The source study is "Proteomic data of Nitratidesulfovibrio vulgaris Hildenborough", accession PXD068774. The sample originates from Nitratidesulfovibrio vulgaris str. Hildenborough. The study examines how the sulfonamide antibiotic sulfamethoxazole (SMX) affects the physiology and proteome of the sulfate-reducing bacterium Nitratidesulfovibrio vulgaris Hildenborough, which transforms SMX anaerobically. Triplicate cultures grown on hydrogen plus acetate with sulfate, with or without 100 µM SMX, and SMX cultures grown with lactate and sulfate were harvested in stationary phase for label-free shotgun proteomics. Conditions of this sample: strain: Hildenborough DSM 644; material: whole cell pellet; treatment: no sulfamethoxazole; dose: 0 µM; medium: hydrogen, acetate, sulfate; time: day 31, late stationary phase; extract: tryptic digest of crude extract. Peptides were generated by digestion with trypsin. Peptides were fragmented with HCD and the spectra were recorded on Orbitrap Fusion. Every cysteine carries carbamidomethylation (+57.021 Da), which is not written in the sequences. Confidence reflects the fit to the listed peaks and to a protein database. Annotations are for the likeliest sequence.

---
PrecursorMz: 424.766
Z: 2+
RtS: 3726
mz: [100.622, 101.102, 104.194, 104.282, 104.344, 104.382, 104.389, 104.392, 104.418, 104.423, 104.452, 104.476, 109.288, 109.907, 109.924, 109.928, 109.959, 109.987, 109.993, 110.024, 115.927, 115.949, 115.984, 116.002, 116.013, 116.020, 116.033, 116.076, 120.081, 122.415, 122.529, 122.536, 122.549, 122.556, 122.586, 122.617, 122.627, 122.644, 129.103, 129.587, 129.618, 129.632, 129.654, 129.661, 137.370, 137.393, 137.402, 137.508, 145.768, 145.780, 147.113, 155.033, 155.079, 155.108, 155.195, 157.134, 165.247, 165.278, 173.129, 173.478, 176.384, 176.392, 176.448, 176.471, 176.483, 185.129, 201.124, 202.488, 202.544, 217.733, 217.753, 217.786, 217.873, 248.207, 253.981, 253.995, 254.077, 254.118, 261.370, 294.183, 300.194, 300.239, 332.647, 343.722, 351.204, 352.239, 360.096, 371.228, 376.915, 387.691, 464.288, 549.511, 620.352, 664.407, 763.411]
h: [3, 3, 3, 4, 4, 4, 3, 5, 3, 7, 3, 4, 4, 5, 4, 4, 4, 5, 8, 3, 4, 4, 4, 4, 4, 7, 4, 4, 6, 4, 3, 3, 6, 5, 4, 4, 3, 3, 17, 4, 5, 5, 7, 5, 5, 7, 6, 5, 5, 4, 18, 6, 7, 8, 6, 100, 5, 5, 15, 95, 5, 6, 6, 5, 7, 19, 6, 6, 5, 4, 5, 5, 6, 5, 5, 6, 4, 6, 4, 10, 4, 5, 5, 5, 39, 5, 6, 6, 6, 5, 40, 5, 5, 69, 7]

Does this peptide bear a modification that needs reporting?
No.

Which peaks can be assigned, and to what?
immonium F: 120.08
y1-H2O: 129.10
y1: 147.11
a2: 157.13
b2: 185.13
y2: 294.18
y3: 351.20
int. SIIG: 371.23
y4: 464.29
y6: 664.41

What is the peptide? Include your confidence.
  AISIIGFK (near certain)